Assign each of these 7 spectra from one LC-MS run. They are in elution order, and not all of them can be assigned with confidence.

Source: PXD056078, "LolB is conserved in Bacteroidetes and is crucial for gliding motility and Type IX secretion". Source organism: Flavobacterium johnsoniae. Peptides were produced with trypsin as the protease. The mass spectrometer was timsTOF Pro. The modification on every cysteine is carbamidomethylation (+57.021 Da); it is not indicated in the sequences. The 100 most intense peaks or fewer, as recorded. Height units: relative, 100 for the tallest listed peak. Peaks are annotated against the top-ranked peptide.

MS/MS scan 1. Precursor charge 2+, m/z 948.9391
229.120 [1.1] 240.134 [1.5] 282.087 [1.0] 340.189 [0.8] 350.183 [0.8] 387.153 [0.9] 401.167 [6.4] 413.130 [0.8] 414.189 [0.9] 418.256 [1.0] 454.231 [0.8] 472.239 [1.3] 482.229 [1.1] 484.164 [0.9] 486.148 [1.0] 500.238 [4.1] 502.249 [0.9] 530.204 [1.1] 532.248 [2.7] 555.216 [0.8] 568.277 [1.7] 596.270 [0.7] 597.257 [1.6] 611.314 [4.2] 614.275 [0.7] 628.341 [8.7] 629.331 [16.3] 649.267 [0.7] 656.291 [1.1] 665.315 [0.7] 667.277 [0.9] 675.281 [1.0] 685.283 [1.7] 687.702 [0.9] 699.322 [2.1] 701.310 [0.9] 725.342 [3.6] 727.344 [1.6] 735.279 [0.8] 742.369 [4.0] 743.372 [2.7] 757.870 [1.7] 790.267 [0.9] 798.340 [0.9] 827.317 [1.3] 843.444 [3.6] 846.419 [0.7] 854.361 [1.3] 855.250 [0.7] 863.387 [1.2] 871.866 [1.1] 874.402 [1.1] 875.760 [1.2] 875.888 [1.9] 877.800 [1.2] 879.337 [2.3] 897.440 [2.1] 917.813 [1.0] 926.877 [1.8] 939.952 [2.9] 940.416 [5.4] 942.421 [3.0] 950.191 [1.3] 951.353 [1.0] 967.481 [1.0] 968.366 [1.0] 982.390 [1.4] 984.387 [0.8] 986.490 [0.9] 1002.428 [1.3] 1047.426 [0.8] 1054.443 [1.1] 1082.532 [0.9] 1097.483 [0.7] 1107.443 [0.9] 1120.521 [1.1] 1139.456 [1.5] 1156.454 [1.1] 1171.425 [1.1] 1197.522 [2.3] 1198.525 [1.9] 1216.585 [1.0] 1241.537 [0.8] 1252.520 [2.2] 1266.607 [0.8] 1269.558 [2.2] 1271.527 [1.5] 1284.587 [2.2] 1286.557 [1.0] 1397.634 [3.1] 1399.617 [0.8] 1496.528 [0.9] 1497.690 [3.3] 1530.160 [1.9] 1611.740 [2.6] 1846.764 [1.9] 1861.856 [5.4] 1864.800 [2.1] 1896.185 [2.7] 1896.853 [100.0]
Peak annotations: 628.341 = y6; 843.444 = y8 +TN; 1397.634 = y14; 699.322 = y14^2; 1611.740 = y16 +DV; 401.167 = b4; 500.238 = b5 +V; 597.257 = b6 +N(-17.03); 798.340 = b8 +SN; 1054.443 = b11 +NAA; 1269.558 = b13 +TN; 611.314 = y6-NH3; 897.440 = y9-NH3; 967.481 = y10-H2O; 1082.532 = y11-NH3; 482.229 = b5-H2O; 1252.520 = b13-NH3; 472.239 = a5; 1241.537 = a13; 939.952 = p-H2O^2; 940.416 = p-NH3^2
Interpretation: DGLDVN(-17.03)SNNAATNPNGVNK - 15% or DGLDVNSN(-17.03)NAATNPNGVNK - 5% or DGLDVNSNN(-17.03)AATNPNGVNK - 5%

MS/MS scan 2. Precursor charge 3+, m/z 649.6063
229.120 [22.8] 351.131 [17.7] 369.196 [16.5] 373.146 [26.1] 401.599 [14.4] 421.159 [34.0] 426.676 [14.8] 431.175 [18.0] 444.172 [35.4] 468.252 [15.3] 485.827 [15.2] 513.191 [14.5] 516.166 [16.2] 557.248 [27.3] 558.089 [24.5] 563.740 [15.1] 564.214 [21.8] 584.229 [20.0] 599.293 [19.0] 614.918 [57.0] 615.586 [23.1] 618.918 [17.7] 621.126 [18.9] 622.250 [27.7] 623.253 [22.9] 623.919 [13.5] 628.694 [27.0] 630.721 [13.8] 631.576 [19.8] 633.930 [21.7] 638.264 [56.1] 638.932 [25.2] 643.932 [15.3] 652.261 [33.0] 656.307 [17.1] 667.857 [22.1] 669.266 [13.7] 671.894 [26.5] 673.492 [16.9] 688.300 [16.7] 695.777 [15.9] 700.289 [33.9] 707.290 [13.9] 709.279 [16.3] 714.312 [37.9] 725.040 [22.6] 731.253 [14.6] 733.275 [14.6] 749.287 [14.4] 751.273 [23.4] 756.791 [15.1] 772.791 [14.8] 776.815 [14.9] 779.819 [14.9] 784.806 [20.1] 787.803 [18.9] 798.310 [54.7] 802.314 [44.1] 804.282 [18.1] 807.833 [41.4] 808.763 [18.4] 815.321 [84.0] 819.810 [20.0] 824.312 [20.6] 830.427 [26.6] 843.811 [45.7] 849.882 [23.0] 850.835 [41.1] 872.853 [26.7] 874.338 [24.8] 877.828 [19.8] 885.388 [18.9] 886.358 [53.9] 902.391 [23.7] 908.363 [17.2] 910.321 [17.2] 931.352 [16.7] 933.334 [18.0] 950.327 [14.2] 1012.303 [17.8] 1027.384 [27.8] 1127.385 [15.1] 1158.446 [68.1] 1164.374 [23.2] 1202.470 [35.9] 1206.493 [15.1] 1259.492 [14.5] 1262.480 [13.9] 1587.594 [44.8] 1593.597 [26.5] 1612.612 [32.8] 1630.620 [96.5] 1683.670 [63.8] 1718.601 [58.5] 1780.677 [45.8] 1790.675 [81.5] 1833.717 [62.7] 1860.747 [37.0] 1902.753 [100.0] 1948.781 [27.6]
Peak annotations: 468.252 = y4; 599.293 = y5 +M; 714.312 = y6 +D; 902.391 = y8 +ST; 1202.470 = y10 +FE(+23.96); 652.261 = y11^2 +T; 695.777 = y12^2 +S; 824.312 = y15^2 +GEA; 1833.717 = y17 +DA; 229.120 = b2 +ID; 557.248 = b6; 1630.620 = y15-NH3; 815.321 = y15-H2O^2; 850.835 = y16-H2O^2; 908.363 = y17-H2O^2; 1027.384 = b10-H2O; 643.932 = p-NH3^3
Interpretation: IDAGEASTFESTDMTGYK + an aluminium ion in place of three protons (+23.958 Da) (site open) - 90%
Protein match: Susd and RagB outer membrane lipoprotein (SAMN05444388_10227, A0A1M5IBB6)
Protein positions: 194-211
Organism: Flavobacterium johnsoniae

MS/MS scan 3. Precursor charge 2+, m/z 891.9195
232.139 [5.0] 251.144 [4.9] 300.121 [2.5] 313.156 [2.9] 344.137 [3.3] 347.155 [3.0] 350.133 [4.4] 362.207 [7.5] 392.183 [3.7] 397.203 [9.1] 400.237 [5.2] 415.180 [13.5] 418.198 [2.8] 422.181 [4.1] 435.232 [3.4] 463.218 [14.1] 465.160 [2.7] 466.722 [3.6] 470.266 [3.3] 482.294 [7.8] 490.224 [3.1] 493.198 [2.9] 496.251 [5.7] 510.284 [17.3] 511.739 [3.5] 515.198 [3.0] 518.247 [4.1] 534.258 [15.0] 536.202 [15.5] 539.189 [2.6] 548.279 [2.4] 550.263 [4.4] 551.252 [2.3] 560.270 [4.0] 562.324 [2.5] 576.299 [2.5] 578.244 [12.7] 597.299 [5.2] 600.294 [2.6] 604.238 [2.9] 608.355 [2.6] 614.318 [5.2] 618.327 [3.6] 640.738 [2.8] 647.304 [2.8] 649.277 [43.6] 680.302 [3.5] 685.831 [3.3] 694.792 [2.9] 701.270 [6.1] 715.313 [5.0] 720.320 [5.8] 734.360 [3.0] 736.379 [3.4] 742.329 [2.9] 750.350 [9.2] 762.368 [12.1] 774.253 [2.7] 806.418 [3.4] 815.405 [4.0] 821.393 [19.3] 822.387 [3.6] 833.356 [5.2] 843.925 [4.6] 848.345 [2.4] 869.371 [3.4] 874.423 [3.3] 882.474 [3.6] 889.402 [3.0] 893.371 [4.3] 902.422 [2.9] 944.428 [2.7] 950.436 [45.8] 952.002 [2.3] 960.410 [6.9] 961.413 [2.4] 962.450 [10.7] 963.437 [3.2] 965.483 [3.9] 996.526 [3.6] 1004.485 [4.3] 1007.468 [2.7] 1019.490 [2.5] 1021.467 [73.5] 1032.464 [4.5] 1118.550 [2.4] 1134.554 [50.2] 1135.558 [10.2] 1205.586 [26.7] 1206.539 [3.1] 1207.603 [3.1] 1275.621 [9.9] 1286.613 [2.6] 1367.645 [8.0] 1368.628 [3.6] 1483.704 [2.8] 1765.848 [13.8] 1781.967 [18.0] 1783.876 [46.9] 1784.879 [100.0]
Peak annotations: 232.139 = y2 +GR; 496.251 = y4 +TY; 597.299 = y5 +T; 750.350 = y6 +H(+15.99); 821.393 = y7 +A; 950.436 = y8 +E; 1021.467 = y9 +A; 1134.554 = y10 +L; 1205.586 = y11 +A; 1368.628 = y12 +Y; 1483.704 = y13 +D; 742.329 = y13^2; 415.180 = b4; 578.244 = b5 +Y; 649.277 = b6 +A; 762.368 = b7 +L; 962.450 = b9 +AE; 466.722 = y8-H2O^2; 815.405 = b8-H2O; 944.428 = b9-H2O; 350.133 = int DYA; 392.183 = int IDY; 463.218 = int IDYA; 1135.558 = y10 M+1
Interpretation: ADIDYALAEAH(+15.99)TTYGR - 75%

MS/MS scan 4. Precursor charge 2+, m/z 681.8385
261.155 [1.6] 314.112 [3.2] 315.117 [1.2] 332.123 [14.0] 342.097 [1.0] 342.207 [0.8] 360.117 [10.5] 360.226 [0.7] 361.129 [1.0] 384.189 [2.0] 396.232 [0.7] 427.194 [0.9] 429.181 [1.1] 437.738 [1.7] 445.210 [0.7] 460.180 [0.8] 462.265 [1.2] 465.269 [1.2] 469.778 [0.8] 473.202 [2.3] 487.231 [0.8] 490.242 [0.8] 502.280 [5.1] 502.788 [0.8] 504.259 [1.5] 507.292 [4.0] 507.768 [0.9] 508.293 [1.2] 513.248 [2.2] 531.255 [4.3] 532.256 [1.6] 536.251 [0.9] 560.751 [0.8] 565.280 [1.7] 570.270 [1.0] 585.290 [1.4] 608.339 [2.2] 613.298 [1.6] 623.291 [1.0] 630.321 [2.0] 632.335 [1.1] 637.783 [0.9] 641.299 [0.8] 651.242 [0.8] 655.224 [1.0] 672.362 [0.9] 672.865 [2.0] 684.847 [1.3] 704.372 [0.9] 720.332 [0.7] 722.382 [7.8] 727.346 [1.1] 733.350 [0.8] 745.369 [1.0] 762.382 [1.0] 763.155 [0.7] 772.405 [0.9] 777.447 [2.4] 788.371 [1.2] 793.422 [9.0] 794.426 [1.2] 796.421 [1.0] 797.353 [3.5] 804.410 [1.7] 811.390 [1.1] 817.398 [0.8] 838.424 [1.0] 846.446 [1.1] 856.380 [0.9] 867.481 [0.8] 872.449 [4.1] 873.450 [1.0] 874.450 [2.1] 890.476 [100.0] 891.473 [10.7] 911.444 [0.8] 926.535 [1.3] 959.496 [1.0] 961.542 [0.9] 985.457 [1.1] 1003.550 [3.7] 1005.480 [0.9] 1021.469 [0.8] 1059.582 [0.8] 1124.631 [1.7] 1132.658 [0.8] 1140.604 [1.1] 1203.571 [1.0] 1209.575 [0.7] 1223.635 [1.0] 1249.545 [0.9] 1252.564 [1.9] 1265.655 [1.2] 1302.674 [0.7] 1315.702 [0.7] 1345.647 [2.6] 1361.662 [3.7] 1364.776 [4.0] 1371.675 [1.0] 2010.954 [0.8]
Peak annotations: 261.155 = y2 +NK; 360.226 = y3 +V; 507.292 = y4 +F; 608.339 = y5 +T; 722.382 = y6 +N; 793.422 = y7 +A; 890.476 = y8 +P; 1003.550 = y9 +L; 502.280 = y9^2; 1265.655 = y11 +DF; 360.117 = b3 +D(-18.01)DF; 473.202 = b4 +L; 641.299 = b6 +PA; 856.380 = b8 +NT; 704.372 = y6-H2O; 872.449 = y8-H2O; 623.291 = b6-H2O; 332.123 = a3; 445.210 = a4; 613.298 = a6; 384.189 = int PANT; 531.255 = int PANTF; 630.321 = int PANTFV; 508.293 = y4 M+1; 532.256 = int PANTF M+1; 794.426 = y7 M+1; 873.450 = y8-H2O M+1; 891.473 = y8 M+1
Interpretation: D(-18.01)DFLPANTFVNK - 70% or DD(-18.01)FLPANTFVNK - 20%
Protein match: RagB/SusD domain protein (Fjoh_0404, A5FMX2)
Protein positions: 277-288
Organism: Flavobacterium johnsoniae

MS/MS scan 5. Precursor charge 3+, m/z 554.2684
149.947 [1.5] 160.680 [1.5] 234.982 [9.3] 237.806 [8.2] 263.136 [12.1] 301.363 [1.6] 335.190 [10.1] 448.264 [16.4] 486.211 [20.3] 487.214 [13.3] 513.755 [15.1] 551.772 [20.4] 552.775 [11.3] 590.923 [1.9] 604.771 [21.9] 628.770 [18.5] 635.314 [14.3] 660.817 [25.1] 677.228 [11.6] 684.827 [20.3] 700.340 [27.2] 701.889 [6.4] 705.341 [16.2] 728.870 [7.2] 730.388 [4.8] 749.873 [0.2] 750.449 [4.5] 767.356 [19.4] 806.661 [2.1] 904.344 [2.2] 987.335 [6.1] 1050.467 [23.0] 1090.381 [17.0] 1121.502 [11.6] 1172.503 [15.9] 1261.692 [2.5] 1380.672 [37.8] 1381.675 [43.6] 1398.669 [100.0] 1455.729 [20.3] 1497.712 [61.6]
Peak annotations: nothing assigned
Interpretation: none found

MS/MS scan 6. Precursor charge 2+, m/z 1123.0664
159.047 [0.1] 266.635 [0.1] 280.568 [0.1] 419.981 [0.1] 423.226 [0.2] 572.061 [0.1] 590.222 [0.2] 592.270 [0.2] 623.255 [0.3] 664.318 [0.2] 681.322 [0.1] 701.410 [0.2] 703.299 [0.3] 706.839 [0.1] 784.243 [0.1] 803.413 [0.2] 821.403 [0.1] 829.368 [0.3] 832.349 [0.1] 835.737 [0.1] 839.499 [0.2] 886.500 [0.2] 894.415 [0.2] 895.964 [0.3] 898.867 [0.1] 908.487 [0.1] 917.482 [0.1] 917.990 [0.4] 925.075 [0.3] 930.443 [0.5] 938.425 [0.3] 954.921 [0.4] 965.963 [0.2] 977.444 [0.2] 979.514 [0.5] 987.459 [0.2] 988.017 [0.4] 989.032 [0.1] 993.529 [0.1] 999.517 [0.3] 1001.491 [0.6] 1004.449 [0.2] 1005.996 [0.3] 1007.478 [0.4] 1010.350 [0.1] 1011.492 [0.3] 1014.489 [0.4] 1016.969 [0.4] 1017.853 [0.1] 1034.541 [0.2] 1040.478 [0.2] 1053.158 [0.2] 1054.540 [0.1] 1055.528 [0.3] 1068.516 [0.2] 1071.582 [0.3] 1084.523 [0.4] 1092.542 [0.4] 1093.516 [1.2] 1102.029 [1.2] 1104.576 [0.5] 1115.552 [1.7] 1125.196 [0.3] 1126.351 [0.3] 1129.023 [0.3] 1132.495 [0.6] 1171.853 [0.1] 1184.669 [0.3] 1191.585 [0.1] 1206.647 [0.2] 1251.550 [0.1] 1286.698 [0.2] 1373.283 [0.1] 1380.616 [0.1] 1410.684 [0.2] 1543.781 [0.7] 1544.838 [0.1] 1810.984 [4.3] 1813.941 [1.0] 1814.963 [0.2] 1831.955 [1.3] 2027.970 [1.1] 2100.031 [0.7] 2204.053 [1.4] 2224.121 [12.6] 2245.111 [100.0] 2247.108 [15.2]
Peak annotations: 701.410 = y7; 886.500 = y9 +AN; 1071.582 = y11 +NA; 1184.669 = y12 +L; 1831.955 = y18; 681.322 = b6; 832.349 = b7 +E(+21.98); 2027.970 = b19; 1054.540 = y11-NH3; 1813.941 = y18-H2O; 2245.111 = p
Interpretation: YSYPGIEQTLNAANLEAAVAK + a sodium ion in place of a proton (+21.982 Da) (site open) - 40%

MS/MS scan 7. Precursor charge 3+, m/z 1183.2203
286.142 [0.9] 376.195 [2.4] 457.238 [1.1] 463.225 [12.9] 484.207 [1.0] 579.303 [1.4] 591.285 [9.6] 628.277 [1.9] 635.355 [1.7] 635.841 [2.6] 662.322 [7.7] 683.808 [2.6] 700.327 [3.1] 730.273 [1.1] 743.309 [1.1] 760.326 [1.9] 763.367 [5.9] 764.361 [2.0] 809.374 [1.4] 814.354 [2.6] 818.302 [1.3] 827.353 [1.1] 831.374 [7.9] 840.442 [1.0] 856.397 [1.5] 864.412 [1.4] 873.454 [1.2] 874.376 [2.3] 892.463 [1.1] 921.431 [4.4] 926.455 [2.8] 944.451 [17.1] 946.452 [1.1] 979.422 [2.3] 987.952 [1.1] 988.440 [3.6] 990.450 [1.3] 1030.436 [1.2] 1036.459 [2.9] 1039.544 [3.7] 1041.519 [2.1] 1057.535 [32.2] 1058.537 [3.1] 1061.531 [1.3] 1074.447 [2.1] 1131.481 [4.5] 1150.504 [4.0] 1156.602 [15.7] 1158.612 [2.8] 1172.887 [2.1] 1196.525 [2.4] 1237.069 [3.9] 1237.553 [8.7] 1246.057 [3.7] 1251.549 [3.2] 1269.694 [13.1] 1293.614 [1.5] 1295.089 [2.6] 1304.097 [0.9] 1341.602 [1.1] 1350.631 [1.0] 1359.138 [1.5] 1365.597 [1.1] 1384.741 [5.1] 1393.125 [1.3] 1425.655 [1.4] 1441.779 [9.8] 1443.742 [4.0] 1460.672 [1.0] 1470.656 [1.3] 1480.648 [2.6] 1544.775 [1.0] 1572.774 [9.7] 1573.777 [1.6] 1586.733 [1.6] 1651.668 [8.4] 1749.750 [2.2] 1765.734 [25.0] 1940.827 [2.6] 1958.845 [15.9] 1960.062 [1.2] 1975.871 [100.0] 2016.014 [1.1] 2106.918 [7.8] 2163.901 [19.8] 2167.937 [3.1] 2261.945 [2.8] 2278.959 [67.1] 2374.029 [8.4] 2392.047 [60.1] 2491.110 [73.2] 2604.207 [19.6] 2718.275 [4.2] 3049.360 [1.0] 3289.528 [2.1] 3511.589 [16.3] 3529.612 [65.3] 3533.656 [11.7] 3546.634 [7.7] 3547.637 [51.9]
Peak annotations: 376.195 = y4; 463.225 = y5 +S; 591.285 = y6 +Q; 662.322 = y7 +A; 763.367 = y8 +T; 864.412 = y9 +T; 921.431 = y10 +G; 1036.459 = y11 +D; 1150.504 = y12 +N; 1251.549 = y13 +T; 1365.597 = y14 +N; 1765.734 = y18; 1975.871 = y20 +PI; 988.440 = y20^2; 2106.918 = y21 +M; 2278.959 = y23 +DG; 2392.047 = y24 +I; 1196.525 = y24^2; 2491.110 = y25 +V; 1246.057 = y25^2; 2604.207 = y26 +I; 1359.138 = y27^2 +L; 457.238 = b5; 700.327 = b7 +NE; 831.374 = b8 +M; 944.451 = b9 +L; 1057.535 = b10 +I; 1156.602 = b11 +V; 1269.694 = b12 +I; 1572.774 = b15 +DGM; 760.326 = y16-NH3^2; 874.376 = y18-H2O^2; 1958.845 = y20-NH3; 979.422 = y20-H2O^2; 2261.945 = y23-NH3; 1131.481 = y23-NH3^2; 2374.029 = y24-H2O; 1237.069 = y25-H2O^2; 1237.553 = y25-NH3^2; 1350.631 = y27-NH3^2; 1544.775 = a15; 3547.637 = p; 286.142 = int IDG; 1058.537 = b10 M+1; 1573.777 = b15 M+1
Interpretation: AIGQSNEMLIVIDGMPINN(+0.98)GNNTNDGTTAQSSGGR - 65% or AIGQSNEMLIVIDGMPINNGN(+0.98)NTNDGTTAQSSGGR - 30%
Protein match: SusC-like TonB-dependent receptor (Fjoh_0403, A5FMY7)
Protein positions: 172-206
Organism: Flavobacterium johnsoniae